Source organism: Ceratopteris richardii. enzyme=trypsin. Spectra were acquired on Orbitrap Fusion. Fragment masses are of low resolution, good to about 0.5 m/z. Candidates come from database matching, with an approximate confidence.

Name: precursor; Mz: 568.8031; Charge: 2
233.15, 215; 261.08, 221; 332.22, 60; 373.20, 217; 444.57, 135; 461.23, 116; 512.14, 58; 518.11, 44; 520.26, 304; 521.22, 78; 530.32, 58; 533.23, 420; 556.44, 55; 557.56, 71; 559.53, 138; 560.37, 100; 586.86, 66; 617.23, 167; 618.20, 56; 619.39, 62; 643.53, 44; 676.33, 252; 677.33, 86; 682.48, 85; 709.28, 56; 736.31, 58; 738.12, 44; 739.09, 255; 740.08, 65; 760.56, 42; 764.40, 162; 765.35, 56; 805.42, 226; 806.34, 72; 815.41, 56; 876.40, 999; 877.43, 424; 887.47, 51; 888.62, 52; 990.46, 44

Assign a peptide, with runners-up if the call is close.
LFAEGVFPEK [0.99]

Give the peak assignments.
a2 = 233.15, b2 = 261.08, b3 = 332.22, y3 = 373.20, b4 = 461.23, b5 = 518.11, y4 = 520.26, y4 13C = 521.22, b6 = 617.23, b6 13C = 618.20, y5 = 619.39, y6 = 676.33, y6 13C = 677.33, a7 = 736.31, b7 = 764.40, b7 13C = 765.35, y7 = 805.42, y7 13C = 806.34, y8 = 876.40, y8 13C = 877.43, b9 = 990.46

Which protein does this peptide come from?
Glycosyltransferase (KP509_29G011700, A0A8T2R6W3), residues 159 to 168.

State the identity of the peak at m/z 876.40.
Peak m/z 876.40 -> y8: the last 8 residues (AEGVFPEK), charge 1+.